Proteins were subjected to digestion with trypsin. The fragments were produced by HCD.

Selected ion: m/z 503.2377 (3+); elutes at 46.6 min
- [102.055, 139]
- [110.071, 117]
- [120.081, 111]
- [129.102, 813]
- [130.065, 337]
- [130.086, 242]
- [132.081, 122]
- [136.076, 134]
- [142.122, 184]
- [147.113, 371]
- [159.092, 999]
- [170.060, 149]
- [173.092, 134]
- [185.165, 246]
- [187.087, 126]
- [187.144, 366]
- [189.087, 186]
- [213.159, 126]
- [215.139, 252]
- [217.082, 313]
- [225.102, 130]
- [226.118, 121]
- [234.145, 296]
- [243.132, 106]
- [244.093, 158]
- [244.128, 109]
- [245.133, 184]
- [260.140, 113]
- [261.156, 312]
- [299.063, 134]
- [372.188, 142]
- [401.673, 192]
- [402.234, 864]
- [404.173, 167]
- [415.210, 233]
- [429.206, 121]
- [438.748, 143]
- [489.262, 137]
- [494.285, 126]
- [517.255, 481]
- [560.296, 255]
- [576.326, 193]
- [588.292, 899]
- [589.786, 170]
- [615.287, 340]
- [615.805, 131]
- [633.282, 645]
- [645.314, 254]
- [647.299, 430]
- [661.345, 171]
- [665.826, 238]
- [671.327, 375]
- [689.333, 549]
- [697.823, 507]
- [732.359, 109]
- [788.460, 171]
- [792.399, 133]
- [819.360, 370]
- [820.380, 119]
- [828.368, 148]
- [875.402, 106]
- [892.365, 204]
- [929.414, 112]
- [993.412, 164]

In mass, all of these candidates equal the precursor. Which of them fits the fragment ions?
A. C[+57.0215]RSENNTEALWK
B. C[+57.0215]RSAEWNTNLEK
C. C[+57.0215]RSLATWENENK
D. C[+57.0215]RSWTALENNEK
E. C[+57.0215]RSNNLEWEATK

C - C[+57.0215]RSLATWENENK.

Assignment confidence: high
Assigned peaks: 159.092 (immonium W), 588.292 (b5), 129.102 (y1-H2O), 633.282 (y5), 689.333 (b6), 517.255 (b4), 671.327 (b6-H2O), 147.113 (y1), 819.360 (y6), 261.156 (y2), 560.296 (a5), 130.086 (y1-NH3), 665.826 (y11-NH3++), 401.673 (y6-NH3++), 661.345 (a6), 404.173 (b3), 372.188 (y3-H2O), 102.055 (immonium E), 489.262 (a4), 187.087 (y3-NH3++), 429.206 (b7-H2O++), 244.128 (y2-NH3)